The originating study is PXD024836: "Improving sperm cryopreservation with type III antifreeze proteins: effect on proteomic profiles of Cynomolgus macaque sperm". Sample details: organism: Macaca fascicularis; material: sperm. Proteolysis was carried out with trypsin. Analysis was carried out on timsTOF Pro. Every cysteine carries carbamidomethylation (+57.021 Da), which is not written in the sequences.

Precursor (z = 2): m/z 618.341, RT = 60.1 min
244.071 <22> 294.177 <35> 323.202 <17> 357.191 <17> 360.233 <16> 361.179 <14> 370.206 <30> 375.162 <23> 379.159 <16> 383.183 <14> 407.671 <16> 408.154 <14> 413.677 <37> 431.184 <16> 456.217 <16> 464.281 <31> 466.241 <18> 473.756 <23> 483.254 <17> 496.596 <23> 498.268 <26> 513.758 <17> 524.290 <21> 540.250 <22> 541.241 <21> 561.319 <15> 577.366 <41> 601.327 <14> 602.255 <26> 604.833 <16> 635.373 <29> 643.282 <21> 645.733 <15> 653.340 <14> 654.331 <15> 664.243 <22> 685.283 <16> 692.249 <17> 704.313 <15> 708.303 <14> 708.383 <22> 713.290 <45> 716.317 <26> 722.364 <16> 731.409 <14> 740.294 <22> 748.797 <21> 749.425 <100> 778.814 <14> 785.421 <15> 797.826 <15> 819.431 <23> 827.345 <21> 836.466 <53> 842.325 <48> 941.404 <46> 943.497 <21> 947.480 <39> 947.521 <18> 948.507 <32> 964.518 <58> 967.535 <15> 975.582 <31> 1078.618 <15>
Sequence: GTIQQMIGIFK (almost certain)
Mods: none; Theoretical neutral mass: 1234.6744 Da; Cleavages seen: 5 of 10; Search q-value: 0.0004; Neutral mass: 1234.667 Da
Annotated peaks:
ion	m/z
y2	294.177
b4-17	383.183
y4	464.281
y5	577.366
y7-17	819.431
y7	836.466
y8-17	947.480
y8	964.518